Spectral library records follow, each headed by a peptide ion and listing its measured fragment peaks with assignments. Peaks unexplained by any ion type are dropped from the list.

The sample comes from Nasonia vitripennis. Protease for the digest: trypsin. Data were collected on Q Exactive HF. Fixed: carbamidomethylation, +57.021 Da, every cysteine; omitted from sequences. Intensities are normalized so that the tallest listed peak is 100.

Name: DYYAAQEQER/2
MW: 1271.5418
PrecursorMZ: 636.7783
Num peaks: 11
136.075 100 imm Y
175.119 36 y(1)
251.102 90 a(2)
279.096 55 b(2)
442.159 24 b(3)
561.260 21 y(4)
689.321 37 y(5)
760.356 76 y(6)
814.369 36 y(7)-NH3
831.394 82 y(7)
994.452 58 y(8)
Match probability: 99%

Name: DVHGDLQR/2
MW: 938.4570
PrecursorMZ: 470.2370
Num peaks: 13
72.081 10 imm V
86.097 57 imm L/I
110.071 54 imm H
175.119 18 y(1)
187.108 21 a(2)
334.151 9 b(3)-H2O
352.160 12 b(3)
363.187 100 y(6)(2+)
412.723 7 y(7)(2+)
416.263 12 y(3)
531.285 5 y(4)
588.309 50 y(5)
725.368 13 y(6)
Match probability: 99%

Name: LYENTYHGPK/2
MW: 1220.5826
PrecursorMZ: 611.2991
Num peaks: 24
86.097 58 imm L/I
102.055 6 imm E
110.071 20 imm H
129.102 51 y(1)-H2O
130.086 10 y(1)-NH3
136.076 83 imm Y
147.113 20 y(1)
244.164 7 y(2)
249.159 100 a(2)
265.117 8 int. TY
277.154 25 b(2)
293.113 9 int. YE
301.187 20 y(3)
438.245 15 y(4)
464.223 10 y(8)-H2O(2+)
464.717 6 y(8)-NH3(2+)
473.222 7 y(8)(2+)
554.754 22 y(9)(2+)
601.308 13 y(5)
816.400 30 y(7)
927.431 12 y(8)-H2O
928.433 12 y(8)-H2O M+1
945.442 70 y(8)
1108.508 15 y(9)
Match probability: 99%